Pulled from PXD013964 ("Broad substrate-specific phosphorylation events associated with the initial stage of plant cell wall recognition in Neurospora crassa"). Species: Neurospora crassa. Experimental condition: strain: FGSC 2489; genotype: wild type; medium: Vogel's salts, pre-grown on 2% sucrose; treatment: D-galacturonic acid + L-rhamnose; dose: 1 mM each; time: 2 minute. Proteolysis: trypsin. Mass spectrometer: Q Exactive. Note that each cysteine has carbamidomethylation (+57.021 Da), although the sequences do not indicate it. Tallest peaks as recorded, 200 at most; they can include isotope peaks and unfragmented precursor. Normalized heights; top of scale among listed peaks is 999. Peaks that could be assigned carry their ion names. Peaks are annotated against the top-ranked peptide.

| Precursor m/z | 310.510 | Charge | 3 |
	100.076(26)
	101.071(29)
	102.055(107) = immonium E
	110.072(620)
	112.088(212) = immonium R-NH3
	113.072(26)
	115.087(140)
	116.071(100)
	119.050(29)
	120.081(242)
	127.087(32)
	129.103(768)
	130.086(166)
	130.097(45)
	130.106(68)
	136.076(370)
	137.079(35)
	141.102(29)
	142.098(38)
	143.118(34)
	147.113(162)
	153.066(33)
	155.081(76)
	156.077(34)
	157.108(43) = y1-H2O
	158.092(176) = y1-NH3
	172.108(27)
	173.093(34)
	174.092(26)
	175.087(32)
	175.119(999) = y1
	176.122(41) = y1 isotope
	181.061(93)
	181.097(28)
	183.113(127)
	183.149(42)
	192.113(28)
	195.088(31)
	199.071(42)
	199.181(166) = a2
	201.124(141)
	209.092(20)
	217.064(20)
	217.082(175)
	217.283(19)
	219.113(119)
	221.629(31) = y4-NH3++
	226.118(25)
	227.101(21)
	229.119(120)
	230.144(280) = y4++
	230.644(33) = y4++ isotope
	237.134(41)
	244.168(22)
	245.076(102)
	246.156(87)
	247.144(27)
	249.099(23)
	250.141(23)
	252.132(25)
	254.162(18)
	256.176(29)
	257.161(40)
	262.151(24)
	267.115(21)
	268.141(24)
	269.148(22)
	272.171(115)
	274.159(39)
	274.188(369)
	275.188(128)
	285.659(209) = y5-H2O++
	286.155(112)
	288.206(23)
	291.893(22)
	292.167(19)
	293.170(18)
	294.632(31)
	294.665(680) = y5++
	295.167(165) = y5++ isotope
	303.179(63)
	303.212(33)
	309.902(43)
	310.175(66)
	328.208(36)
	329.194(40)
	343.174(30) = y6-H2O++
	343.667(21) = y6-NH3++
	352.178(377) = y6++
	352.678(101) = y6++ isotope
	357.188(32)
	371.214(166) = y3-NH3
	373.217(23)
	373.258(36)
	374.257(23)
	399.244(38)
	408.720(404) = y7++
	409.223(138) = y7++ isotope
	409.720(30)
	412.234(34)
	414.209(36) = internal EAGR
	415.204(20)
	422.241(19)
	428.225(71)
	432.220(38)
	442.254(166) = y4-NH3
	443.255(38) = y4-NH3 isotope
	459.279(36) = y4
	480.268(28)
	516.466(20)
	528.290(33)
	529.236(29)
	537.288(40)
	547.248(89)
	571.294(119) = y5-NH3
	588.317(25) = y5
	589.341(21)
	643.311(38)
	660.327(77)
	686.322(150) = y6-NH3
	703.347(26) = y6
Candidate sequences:
#1 ILDEAGRR (99%)
Modified residues: none
Calculated monoisotopic mass: 928.5090 Da
Share of listed intensity explained: 43%
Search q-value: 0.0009
Taxon: Neurospora crassa